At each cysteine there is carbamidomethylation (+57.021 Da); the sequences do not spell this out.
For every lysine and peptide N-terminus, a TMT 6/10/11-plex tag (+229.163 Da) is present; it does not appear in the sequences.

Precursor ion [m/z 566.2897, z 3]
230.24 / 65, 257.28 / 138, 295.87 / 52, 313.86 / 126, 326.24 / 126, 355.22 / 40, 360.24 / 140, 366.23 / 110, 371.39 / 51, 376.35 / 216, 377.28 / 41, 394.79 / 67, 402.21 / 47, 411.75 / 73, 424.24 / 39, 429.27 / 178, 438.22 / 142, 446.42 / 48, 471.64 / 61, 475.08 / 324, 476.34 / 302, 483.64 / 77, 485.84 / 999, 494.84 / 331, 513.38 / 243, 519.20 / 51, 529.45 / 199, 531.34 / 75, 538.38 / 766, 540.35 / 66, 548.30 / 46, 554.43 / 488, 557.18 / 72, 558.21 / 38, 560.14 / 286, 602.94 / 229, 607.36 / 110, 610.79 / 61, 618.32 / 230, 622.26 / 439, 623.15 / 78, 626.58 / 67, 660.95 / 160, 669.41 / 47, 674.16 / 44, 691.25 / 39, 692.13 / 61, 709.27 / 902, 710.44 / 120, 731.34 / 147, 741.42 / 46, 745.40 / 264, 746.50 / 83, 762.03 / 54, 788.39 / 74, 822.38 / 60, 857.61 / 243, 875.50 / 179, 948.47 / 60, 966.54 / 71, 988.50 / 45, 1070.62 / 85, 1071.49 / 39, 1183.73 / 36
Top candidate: ECVLGSLSFN[Deamidated]GQR
ID confidence: almost certain, 98%
Calculated mass: 1695.8453 Da; Error: +1.2 ppm; Backbone bonds with an ion: 10 of 12; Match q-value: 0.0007; Residues the ladder does not order: E1-C2, G11-Q12
Annotation: 355.22 = y(6)++, 360.24 = y(3), 366.23 = b(4)++, 411.75 = y(7)++, 429.27 = b(6)-H2O++, 438.22 = b(6)++, 475.08 = y(4), 483.64 = y(9)++, 485.84 = b(7)-H2O++, 494.84 = b(7)++, 519.20 = b(2), 529.45 = b(8)-H2O++, 531.34 = y(10)-H2O++, 538.38 = b(8)++, 540.35 = y(10)++, 602.94 = b(9)-H2O++, 618.32 = b(3), 622.26 = y(5), 623.15 = y(5) iso1, 669.41 = b(10)++, 691.25 = y(6)-H2O, 709.27 = y(6), 710.44 = y(6) iso1, 731.34 = b(4), 762.03 = b(12)++, 788.39 = b(5), 822.38 = y(7), 875.50 = b(6), 966.54 = y(9), 988.50 = b(7)

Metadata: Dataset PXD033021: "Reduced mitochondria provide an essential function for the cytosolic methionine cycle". The sample analysed here came from Paratrimastix pyriformis. Recorded for this sample: material: cells; tmt channels: differential centrifugation subcellular fractions (LOPIT). Protease: trypsin. Fragmentation: CID; instrument: Orbitrap Fusion. Fragment m/z values are accurate only to about 0.5.